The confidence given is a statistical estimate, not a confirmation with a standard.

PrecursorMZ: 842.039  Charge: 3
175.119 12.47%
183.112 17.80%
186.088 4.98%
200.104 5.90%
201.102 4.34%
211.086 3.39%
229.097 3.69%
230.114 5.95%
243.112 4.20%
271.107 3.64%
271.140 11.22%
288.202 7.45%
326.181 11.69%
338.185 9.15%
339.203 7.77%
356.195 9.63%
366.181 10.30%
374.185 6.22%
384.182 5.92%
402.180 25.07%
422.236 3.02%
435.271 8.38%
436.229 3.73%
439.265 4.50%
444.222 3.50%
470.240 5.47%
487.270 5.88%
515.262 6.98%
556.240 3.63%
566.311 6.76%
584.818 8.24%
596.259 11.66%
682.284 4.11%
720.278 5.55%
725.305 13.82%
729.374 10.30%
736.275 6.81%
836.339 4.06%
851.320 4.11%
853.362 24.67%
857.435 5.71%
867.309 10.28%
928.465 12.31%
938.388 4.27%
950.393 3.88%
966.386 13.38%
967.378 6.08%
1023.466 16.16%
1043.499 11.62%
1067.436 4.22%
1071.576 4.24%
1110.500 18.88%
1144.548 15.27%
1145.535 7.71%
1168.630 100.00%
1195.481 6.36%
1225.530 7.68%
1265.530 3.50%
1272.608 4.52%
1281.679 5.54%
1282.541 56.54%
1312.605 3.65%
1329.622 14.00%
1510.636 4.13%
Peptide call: MRDM[+15.9949]GEMVTQGQTDAQYMFLR, probability 40%; or MRDMGEM[+15.9949]VTQGQTDAQYMFLR, probability 30%; or M[+15.9949]RDMGEMVTQGQTDAQYMFLR, probability 25%
The doubt is over which residue is modified.
Source protein: Spectrin beta chain, non-erythrocytic 1 (Sptbn1, Q62261)
Position in protein: 1121-1141
Species: Mus musculus
Observed mass: 2523.095 Da
Peak identities, assuming the first:
175.119 12.47% [y1+]
183.112 17.80% [unknown]
186.088 4.98% [unknown]
200.104 5.90% [unknown]
201.102 4.34% [unknown]
211.086 3.39% [unknown]
229.097 3.69% [unknown]
230.114 5.95% [unknown]
243.112 4.20% [unknown]
271.107 3.64% [unknown]
271.140 11.22% [unknown]
288.202 7.45% [y2+]
326.181 11.69% [unknown]
338.185 9.15% [unknown]
339.203 7.77% [unknown]
356.195 9.63% [unknown]
366.181 10.30% [unknown]
374.185 6.22% [unknown]
384.182 5.92% [unknown]
402.180 25.07% [unknown]
422.236 3.02% [unknown]
435.271 8.38% [y3+]
436.229 3.73% [unknown]
439.265 4.50% [unknown]
444.222 3.50% [unknown]
470.240 5.47% [unknown]
487.270 5.88% [unknown]
515.262 6.98% [unknown]
556.240 3.63% [unknown]
566.311 6.76% [y4+]
584.818 8.24% [unknown]
596.259 11.66% [unknown]
682.284 4.11% [b12-NH3++]
720.278 5.55% [unknown]
725.305 13.82% [unknown]
729.374 10.30% [y5+]
736.275 6.81% [b6+]
836.339 4.06% [unknown]
851.320 4.11% [unknown]
853.362 24.67% [unknown]
857.435 5.71% [y6+]
867.309 10.28% [b7+]
928.465 12.31% [y7+]
938.388 4.27% [a8+]
950.393 3.88% [unknown]
966.386 13.38% [b8+]
967.378 6.08% [unknown]
1023.466 16.16% [unknown]
1043.499 11.62% [y8+]
1067.436 4.22% [b9+]
1071.576 4.24% [unknown]
1110.500 18.88% [unknown]
1144.548 15.27% [y9+]
1145.535 7.71% [unknown]
1168.630 100.00% [unknown]
1195.481 6.36% [b10+]
1225.530 7.68% [unknown]
1265.530 3.50% [unknown]
1272.608 4.52% [y10+]
1281.679 5.54% [unknown]
1282.541 56.54% [unknown]
1312.605 3.65% [y11-NH3+]
1329.622 14.00% [y11+]
1510.636 4.13% [unknown]

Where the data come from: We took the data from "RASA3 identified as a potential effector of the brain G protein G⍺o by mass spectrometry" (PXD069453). The sample was sourced from Mus musculus. For digestion, trypsin was used. Measured on Q Exactive Plus.